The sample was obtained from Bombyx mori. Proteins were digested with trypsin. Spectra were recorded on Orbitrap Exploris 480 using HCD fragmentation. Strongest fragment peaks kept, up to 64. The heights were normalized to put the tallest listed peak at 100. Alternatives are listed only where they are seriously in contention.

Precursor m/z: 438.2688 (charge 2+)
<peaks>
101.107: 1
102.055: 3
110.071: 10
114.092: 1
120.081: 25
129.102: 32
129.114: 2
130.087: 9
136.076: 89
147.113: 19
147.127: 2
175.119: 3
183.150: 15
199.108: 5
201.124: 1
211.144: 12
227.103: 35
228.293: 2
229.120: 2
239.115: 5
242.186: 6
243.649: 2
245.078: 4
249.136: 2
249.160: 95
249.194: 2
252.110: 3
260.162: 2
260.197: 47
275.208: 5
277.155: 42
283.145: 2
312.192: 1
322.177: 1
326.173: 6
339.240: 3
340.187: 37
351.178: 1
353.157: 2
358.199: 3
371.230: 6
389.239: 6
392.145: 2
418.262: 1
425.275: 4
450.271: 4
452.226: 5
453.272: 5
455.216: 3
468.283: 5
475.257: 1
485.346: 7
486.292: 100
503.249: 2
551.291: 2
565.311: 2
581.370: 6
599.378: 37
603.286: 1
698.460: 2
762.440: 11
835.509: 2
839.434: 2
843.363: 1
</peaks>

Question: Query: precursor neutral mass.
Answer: First m/z − 1.00728, then × 2: 874.523 Da.

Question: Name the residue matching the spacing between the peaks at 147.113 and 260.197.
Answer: Measured gap 113.084 versus residue mass 113.084: a match to leucine or isoleucine (L/I).

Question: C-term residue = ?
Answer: Lysine (K)

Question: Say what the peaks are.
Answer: 101.107 is imm(K); 102.055 is imm(E); 129.102 is y1-H2O; 130.087 is y1-NH3; 136.076 is imm(Y); 147.113 is y1; 183.150 is int(IP-CO); 199.108 is int(PE-CO); 211.144 is int(IP); 227.103 is int(PE); 242.186 is y2-H2O; 243.649 is y4++; 249.160 is a2; 260.197 is y2; 277.155 is b2; 322.177 is int(IPE-H2O); 340.187 is int(IPE); 371.230 is y3-H2O; 389.239 is y3; 453.272 is int(IPEL); 468.283 is y4-H2O; 486.292 is y4; 503.249 is int(YIPE); 581.370 is y5-H2O; 599.378 is y5; 762.440 is y6

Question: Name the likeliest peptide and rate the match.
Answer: LYIPELK
Match confidence: 90%